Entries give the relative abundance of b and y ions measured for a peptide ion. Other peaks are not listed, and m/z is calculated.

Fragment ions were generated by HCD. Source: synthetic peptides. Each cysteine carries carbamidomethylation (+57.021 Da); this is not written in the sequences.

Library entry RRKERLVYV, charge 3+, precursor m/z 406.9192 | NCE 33
906.541 <18> = y7
551.336 <23> = b8^2
469.804 <33> = b7^2
363.728 <29> = b5^2
313.210 <16> = b2
285.677 <14> = b4^2
281.150 <59> = y2
157.108 <13> = b2^2
118.086 <100> = y1

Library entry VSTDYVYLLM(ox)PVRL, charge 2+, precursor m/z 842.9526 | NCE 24
1585.829 <2> = y13
1498.797 <4> = y12
1397.750 <9> = y11
1282.723 <12> = y10
1201.581 <13> = b10
1119.659 <35> = y9
1054.546 <12> = b9
1020.591 <100> = y8
941.461 <12> = b8
857.528 <40> = y7
828.377 <9> = b7
777.405 <5> = b13^2
749.902 <2> = y12^2
744.444 <50> = y6
665.314 <22> = b6
641.865 <2> = y10^2
631.360 <55> = y5
566.246 <30> = b5
484.324 <71> = y4
403.182 <11> = b4
387.271 <1> = y3
288.203 <18> = y2
187.108 <6> = b2

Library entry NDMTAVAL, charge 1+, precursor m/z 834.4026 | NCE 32
632.271 <12> = b6
533.202 <44> = b5
462.165 <41> = b4
361.118 <72> = b3
230.077 <100> = b2

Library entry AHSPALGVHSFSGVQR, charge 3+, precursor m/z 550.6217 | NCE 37
1257.670 <4> = y12
1186.633 <6> = y11
1073.549 <17> = y10
1016.527 <5> = y9
917.459 <34> = y8
780.400 <54> = y7
733.399 <5> = b8
721.381 <6> = y14^2
693.368 <25> = y6
677.865 <14> = y13^2
634.331 <5> = b7
629.339 <5> = y12^2
593.820 <10> = y11^2
577.309 <1> = b6
546.299 <17> = y5
537.278 <5> = y10^2
508.767 <1> = y9^2
464.225 <2> = b5
459.233 <19> = y8^2
435.733 <1> = b9^2
402.246 <1> = y3
393.188 <1> = b4
347.188 <1> = y6^2
303.178 <3> = y2
296.135 <24> = b3
289.158 <1> = b6^2
209.103 <100> = b2
175.119 <12> = y1

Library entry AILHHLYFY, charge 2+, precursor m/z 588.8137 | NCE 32
995.546 <10> = b8
992.499 <10> = y7
879.415 <8> = y6
848.478 <66> = b7
742.356 <10> = y5
685.414 <100> = b6
572.330 <71> = b5
553.295 <2> = y8^2
498.277 <6> = b8^2
496.753 <2> = y7^2
492.213 <1> = y3
435.271 <22> = b4
424.742 <28> = b7^2
343.211 <24> = b6^2
329.150 <70> = y2
298.213 <1> = b3
286.669 <4> = b5^2
185.128 <22> = b2
182.081 <54> = y1

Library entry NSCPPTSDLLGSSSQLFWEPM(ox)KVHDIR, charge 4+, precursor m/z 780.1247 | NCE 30
1326.662 <14> = y10
1140.583 <16> = y9
1073.541 <33> = y18^2
1016.999 <97> = y17^2
1011.540 <42> = y8
988.488 <40> = y16^2
972.409 <37> = b9
944.972 <20> = y15^2
919.462 <82> = y24^3
901.456 <32> = y14^2
859.325 <48> = b8
857.940 <8> = y13^2
793.911 <28> = y12^2
737.369 <39> = y11^2
678.335 <8> = y17^3
663.835 <16> = y10^2
639.357 <5> = y5
570.795 <7> = y9^2
540.289 <18> = y4
506.274 <29> = y8^2
403.230 <4> = y3
362.113 <62> = b3
288.203 <100> = y2
202.082 <7> = b2
175.119 <37> = y1

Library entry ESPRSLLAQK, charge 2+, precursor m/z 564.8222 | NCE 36
982.532 <45> = b9
912.562 <8> = y8
854.473 <100> = b8
783.436 <58> = b7
670.352 <26> = b6
659.409 <4> = y6
557.268 <4> = b5
500.301 <9> = y9^2
470.236 <5> = b4
459.293 <4> = y4
456.785 <10> = y8^2
427.740 <1> = b8^2
392.222 <4> = b7^2
346.208 <20> = y3
275.171 <13> = y2
217.082 <3> = b2
147.113 <45> = y1

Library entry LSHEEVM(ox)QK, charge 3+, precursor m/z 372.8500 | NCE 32
779.360 <28> = y6
695.336 <5> = b6
650.318 <9> = y5
521.275 <16> = y4
502.229 <19> = y8^2
467.225 <8> = b4
458.713 <23> = y7^2
422.207 <25> = y3
338.182 <8> = b3
275.171 <19> = y2
201.123 <15> = b2
147.113 <100> = y1